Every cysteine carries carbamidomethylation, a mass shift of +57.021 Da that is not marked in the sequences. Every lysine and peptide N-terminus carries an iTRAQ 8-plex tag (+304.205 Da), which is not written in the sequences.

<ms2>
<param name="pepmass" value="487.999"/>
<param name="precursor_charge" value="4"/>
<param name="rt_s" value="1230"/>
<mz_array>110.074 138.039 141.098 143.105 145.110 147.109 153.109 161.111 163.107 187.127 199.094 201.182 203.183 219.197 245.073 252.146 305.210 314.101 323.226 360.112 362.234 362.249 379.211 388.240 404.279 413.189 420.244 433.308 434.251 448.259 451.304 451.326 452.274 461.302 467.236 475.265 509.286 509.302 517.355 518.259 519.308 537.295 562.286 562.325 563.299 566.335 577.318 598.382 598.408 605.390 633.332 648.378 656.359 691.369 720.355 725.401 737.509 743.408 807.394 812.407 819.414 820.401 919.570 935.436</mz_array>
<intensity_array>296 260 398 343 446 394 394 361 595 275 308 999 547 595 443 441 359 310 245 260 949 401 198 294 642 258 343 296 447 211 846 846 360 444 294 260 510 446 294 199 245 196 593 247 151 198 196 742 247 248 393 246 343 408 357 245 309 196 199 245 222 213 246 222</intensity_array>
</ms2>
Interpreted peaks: 451.326 = y(1)+; 598.382 = y(2)+; 362.234 = b(1)+; 461.302 = b(2)+; 691.369 = b(4)+; 820.401 = b(5)+; 935.436 = b(6)+; 433.308 = a(2)+
Proposed sequence: GVDDEDESSIFK
Confidence in the match: secure
Modified residues: only the fixed ones; Chemical formula: C70[13C]14H133N19[15N]2O31; Explained intensity: 17%; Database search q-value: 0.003; Observed mass: 1947.967 Da; Residues the ladder does not order: E7-I10

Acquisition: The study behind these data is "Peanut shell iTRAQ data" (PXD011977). Organism(s): Arachis hypogaea. The sample: run type: fraction series; material: shell; extract: high-pH reversed-phase peptide fraction; itraq channels: mixed treatment conditions. Cleavage enzyme: trypsin. The instrument in this experiment was TripleTOF 5600.